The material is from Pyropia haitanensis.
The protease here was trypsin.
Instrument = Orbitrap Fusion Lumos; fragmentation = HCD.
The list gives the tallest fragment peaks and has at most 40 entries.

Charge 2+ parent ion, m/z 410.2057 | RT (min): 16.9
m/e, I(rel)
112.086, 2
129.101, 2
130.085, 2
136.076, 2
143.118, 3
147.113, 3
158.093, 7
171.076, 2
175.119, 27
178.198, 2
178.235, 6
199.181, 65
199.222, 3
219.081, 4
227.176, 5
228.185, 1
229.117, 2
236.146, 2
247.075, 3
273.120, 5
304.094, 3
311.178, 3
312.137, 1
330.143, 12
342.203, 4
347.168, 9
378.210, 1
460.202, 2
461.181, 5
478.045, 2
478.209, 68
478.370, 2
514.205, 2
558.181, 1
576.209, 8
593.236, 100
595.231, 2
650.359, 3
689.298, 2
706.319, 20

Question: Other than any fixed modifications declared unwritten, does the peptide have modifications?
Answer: Modifications to report: none.

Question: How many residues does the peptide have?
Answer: Residue count: 7.

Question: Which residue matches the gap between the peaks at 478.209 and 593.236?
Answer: The gap is 115.027, which matches aspartate (D), residue mass 115.027.

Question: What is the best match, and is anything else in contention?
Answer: LIDMGDR, 0.99

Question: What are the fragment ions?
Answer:
  112.086 imm R-NH3
  158.093 y1-NH3
  175.119 y1
  199.181 a2
  219.081 internal-DM-CO
  227.176 b2
  229.117 internal-ID
  247.075 internal-DM
  273.120 y2-NH3
  304.094 internal-DMG
  330.143 y3-NH3
  342.203 b3
  347.168 y3
  460.202 y4-H2O
  461.181 y4-NH3
  478.209 y4
  576.209 y5-NH3
  593.236 y5
  689.298 y6-NH3
  706.319 y6

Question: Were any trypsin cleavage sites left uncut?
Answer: Zero missed sites.

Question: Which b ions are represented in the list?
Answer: b2 and b3.